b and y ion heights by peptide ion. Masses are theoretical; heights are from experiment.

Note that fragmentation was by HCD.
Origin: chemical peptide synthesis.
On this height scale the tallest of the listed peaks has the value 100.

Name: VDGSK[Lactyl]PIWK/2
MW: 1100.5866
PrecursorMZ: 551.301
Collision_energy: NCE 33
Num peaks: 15
147.113 23 y1
215.103 28 b2
272.124 6 b3
333.192 46 y2
372.226 6 y5^2+
385.208 1 b7^2+
415.742 2 y6^2+
444.253 2 y7^2+
446.276 5 y3
543.329 100 y4
559.272 1 b5
743.445 21 y5
830.477 9 y6
887.499 63 y7
1002.525 67 y8

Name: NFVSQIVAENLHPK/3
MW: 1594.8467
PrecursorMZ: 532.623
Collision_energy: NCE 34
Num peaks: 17
147.113 37 y1
244.166 36 y2
262.119 35 b2
361.187 27 b3
381.224 21 y3
404.719 4 y7^2+
448.219 4 b4
576.278 8 b5
608.352 27 y5
618.341 6 y11^2+
689.362 10 b6
737.394 28 y6
808.431 100 y7
907.500 76 y8
1020.584 31 y9
1148.642 4 y10
1235.674 4 y11

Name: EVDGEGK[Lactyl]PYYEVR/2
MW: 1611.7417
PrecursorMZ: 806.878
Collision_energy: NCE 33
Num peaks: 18
175.119 8 y1
229.118 3 b2
274.187 11 y2
344.145 1 b3
401.167 2 b4
403.230 5 y3
413.708 1 y6^2+
513.766 1 y7^2+
530.209 1 b5
566.293 6 y4
729.357 3 y5
787.347 1 b7
826.409 100 y6
1026.526 7 y7
1083.547 34 y8
1212.589 5 y9
1269.611 10 y10
1384.638 19 y11

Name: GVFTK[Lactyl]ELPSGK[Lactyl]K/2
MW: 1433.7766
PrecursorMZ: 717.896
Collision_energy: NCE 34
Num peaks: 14
147.113 51 y1
157.097 16 b2
304.166 10 b3
347.229 9 y2
404.250 5 y3
405.213 15 b4
491.282 7 y4
515.793 7 y8^2+
588.335 100 y5
701.419 27 y6
830.462 34 y7
1030.578 27 y8
1131.626 22 y9
1278.694 5 y10

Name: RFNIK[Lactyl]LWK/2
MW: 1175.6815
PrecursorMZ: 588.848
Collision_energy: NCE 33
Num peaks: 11
147.113 63 y1
333.192 50 y2
366.214 20 b5^2+
418.220 4 b3
446.276 8 y3
515.795 13 b7^2+
531.304 19 b4
646.392 6 y4
731.420 54 b5
844.504 100 b6
1030.583 30 b7

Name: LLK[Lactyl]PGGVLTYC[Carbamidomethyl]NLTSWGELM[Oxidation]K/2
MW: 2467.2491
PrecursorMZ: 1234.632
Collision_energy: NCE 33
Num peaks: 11
147.113 22 y1
227.175 24 b2
294.148 25 y2
407.232 32 y3
427.292 100 b3
593.296 33 y5
779.376 20 y6
866.408 28 y7
967.455 24 y8
1080.539 19 y9
1194.582 27 y10

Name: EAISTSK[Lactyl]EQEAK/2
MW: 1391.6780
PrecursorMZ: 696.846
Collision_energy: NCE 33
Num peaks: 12
147.113 46 y1
201.087 74 b2
218.150 22 y2
314.171 6 b3
347.193 8 y3
446.225 5 y7^2+
475.251 15 y4
604.294 20 y5
891.442 50 y7
992.490 44 y8
1079.521 100 y9
1192.606 13 y10